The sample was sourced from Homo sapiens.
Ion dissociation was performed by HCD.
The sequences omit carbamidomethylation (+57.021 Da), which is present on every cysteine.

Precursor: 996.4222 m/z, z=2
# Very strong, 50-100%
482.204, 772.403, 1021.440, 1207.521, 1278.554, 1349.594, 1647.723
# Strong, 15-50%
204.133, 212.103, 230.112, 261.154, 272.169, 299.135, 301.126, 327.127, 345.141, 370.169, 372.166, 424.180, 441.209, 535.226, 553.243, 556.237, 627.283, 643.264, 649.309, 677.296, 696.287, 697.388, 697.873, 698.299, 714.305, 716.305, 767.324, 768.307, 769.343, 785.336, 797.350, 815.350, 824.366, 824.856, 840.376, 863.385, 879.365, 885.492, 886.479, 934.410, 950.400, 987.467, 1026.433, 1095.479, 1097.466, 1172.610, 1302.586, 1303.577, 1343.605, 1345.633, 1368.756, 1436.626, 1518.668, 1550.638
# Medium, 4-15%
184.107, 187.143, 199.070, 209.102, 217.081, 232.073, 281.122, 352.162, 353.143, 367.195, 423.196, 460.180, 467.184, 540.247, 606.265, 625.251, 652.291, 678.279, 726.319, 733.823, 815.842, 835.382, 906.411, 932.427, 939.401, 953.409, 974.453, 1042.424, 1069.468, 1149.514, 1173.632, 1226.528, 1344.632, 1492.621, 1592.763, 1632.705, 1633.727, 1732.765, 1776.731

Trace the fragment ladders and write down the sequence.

Charge 2+ and m/z 996.4222 put the neutral mass of the precursor at 1990.830 Da.

Take water plus a proton (19.018) as the start and read the y series from the C-terminus:
y? 482.204: +463.186 = a gap that this step does not resolve
y? 553.243: +71.039 = A
y? 716.305: +163.062 = Y
y? 879.365: +163.060 = Y
y? 950.400: +71.035 = A
y? 1021.440: +71.040 = A
y? 1207.521: +186.081 = W
y? 1278.554: +71.033 = A
y? 1349.594: +71.040 = A
y? 1436.626: +87.032 = S
MH+ minus the last y ion: 555.21 = a gap that this step does not resolve

b series, N-terminal residue first, counted from a proton (1.007):
b? 230.112: +229.105 = a gap that could be Q + T
b? 345.141: +115.029 = D
b? 556.237: +211.096 = a gap that could be N + P
b? 643.264: +87.027 = S
b? 714.305: +71.041 = A
b? 785.336: +71.031 = A
b? 1647.723: +862.387 = a gap that this step does not resolve
Whole peptide (MH+, less water) minus the last b ion: 326.10 = a gap that this step does not resolve

Given the precursor mass, the b ion at 1647.723 and the y ion at 482.204 break bonds that are 137.08 apart: H

These singly charged ions give only part of the sequence: [229.105]D[211.096]SAAWAAYYAH[326.10].

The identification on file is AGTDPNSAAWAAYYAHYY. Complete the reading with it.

229.105: AGT, 229.106 by calculation
211.096: PN, 211.096 by calculation
326.10: YY, 326.127 by calculation
Calculated mass 1990.849 Da; observed 1990.830 Da.

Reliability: 0.90
Fragment assignments: 1207.521 is y9, 1278.554 is y10, 1021.440 is y8, 482.204 is y3, 1647.723 is b16, 1349.594 is y11, 950.400 is y7, 212.103 is b3-H2O, 716.305 is y5, 824.366 is b16^2, 345.141 is b4, 879.365 is y6, 714.305 is b8, 299.135 is internal PNS, 1436.626 is y12, 553.243 is y4, 327.127 is b4-H2O, 556.237 is b6, 785.336 is b9, 643.264 is b7, 441.209 is internal PNSAA, 372.166 is internal YAH, 815.350 is b16-H2O^2, 696.287 is b8-H2O, 370.169 is internal PNSA, 424.180 is b5-H2O, 230.112 is b3, 767.324 is b9-H2O, 1095.479 is b12-H2O, 768.307 is b9-NH3, 535.226 is y4-H2O, 209.102 is internal AH, 625.251 is b7-H2O, 199.070 is internal TD-H2O, 281.122 is internal PNS-H2O, 815.842 is b16-NH3^2, 953.409 is b10-H2O, 217.081 is internal TD